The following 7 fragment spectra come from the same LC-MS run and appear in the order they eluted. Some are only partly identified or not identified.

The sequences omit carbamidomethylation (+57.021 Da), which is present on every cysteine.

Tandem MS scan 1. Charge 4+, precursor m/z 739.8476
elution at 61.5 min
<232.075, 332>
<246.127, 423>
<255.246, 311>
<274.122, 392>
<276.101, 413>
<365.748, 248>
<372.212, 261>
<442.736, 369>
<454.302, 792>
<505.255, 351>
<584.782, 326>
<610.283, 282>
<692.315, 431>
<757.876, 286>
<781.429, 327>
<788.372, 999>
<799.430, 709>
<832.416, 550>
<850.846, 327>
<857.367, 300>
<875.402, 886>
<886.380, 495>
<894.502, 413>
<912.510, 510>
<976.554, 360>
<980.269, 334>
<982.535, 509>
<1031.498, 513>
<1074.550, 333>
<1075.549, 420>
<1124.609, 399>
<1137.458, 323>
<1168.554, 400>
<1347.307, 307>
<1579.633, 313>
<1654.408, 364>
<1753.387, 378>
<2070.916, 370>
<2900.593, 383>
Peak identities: none
Assignment: none found

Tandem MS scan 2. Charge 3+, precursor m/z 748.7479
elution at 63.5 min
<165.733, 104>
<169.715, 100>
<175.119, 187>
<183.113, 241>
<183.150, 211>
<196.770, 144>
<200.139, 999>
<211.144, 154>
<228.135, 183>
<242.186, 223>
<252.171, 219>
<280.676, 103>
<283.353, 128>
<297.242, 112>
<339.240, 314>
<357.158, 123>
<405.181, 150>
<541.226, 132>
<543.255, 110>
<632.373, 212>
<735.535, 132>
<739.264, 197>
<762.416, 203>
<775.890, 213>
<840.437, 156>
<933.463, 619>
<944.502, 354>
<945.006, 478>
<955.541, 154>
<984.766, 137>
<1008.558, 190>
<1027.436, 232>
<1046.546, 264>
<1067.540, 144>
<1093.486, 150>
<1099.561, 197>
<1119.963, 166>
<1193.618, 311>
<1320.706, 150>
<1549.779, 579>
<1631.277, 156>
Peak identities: none
Assignment: no confident match

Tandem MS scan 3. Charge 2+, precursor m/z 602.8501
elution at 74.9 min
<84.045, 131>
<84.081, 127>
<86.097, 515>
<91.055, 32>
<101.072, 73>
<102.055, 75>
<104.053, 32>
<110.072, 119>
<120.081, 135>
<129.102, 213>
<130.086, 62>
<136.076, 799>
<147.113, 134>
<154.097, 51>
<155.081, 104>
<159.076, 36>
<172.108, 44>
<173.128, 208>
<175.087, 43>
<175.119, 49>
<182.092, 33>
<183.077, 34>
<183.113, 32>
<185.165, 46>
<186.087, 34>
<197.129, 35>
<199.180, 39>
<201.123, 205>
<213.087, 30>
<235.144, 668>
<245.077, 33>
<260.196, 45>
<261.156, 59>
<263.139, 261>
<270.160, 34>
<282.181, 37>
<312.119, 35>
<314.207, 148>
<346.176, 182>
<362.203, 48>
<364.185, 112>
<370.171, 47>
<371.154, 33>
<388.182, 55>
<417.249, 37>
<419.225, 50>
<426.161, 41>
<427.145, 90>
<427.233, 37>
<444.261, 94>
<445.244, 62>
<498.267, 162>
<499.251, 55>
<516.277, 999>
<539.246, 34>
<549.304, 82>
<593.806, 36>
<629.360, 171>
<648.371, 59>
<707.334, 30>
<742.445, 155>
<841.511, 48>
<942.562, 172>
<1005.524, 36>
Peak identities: none
Assignment: unidentified

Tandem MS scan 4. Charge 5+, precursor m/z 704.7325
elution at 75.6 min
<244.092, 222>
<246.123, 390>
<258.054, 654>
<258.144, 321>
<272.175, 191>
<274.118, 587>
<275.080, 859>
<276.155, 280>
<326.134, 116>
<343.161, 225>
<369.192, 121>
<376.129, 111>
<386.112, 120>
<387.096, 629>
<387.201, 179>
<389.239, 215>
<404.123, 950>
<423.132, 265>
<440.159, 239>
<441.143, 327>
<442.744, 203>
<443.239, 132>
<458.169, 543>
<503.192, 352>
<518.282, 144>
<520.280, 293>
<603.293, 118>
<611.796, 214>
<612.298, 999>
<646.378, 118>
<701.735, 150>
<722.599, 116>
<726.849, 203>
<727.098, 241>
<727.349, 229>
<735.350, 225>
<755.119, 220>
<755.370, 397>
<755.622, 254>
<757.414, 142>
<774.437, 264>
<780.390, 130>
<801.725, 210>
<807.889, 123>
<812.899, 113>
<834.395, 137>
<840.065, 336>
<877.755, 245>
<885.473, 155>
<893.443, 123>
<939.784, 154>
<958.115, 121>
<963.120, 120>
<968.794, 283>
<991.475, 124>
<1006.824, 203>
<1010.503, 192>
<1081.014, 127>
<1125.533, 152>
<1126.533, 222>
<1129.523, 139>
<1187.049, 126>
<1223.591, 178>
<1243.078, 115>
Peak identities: none
Assignment: unassigned

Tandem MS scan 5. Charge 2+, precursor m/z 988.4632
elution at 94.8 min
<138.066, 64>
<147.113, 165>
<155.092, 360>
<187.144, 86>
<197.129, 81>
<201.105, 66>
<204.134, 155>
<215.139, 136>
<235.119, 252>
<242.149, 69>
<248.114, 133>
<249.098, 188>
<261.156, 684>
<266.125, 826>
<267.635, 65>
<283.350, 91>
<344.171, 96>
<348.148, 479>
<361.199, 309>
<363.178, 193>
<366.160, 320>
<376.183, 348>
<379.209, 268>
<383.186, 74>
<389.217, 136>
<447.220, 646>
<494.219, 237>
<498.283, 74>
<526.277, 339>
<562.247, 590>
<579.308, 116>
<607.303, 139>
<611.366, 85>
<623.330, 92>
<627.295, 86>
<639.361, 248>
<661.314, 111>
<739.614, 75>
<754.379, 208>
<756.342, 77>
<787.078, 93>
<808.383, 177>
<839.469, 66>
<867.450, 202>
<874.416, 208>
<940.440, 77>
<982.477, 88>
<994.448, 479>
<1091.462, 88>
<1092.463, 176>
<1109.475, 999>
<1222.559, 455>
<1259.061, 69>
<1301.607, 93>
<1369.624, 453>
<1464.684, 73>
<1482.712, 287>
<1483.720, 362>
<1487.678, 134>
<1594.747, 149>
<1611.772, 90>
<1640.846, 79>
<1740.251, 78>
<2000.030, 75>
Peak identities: none
Assignment: unknown

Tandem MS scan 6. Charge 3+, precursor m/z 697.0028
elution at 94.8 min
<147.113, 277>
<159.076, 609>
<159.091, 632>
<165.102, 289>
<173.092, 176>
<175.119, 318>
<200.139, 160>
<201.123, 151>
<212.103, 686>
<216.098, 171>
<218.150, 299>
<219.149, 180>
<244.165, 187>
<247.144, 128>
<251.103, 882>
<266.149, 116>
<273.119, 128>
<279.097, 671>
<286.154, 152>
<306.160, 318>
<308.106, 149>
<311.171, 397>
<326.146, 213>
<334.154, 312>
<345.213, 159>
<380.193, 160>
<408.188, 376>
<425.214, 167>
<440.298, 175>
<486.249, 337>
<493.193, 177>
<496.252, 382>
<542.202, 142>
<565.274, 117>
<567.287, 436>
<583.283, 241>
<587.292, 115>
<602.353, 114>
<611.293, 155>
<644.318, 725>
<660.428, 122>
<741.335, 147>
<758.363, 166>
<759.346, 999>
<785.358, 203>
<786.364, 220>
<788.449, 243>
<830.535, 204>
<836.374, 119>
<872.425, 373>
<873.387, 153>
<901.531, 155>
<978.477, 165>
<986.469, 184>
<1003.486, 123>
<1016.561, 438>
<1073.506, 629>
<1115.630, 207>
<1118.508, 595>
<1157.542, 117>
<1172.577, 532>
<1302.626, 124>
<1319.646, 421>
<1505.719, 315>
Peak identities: none
Assignment: not identified

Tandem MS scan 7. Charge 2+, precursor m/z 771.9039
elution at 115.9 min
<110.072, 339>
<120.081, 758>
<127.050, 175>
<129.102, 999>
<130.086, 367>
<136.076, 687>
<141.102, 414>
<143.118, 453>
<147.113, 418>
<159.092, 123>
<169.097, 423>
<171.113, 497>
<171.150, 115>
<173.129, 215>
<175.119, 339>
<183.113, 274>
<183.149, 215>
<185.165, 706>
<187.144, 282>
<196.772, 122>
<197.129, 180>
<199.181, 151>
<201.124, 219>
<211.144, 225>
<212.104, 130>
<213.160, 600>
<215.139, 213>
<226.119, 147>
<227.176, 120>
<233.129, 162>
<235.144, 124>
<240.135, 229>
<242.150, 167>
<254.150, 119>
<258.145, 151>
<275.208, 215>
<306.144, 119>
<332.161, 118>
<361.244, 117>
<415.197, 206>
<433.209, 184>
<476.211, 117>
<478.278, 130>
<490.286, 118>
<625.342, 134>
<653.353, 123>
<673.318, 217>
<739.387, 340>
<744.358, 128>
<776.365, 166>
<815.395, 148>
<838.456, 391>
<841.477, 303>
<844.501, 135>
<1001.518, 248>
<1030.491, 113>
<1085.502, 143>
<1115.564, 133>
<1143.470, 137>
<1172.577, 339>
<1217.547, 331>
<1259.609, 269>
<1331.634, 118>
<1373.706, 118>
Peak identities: 175.12 -> y1 +R, 478.28 -> y4 +GVF, 625.34 -> y5 +F, 739.39 -> y6 +N, 838.46 -> y7 +V, 1001.52 -> y8 +Y, 1115.56 -> y9 +N, 1172.58 -> y10 +G, 1259.61 -> y11 +S, 171.11 -> b2 +AV, 143.12 -> a2, 240.14 -> int LSG-18, 258.15 -> int LSG, 120.08 -> Imm-F, 136.08 -> Imm-Y
Assignment: AVLSGNYVNFGVFR
How sure: very strong
Other contenders: none in contention
Modifications: none | Chemical formula: C72H107N19O19 | Mass error: -3.8 ppm | Backbone bonds with an ion: 10 of 13

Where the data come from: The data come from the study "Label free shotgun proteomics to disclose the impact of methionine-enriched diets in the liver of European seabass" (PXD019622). Derived from Dicentrarchus labrax. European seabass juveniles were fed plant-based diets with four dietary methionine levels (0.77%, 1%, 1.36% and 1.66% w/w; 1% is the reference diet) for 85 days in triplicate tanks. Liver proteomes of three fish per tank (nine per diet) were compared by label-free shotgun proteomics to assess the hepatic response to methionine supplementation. Digestion was done with trypsin. Instrument for these spectra: Q Exactive.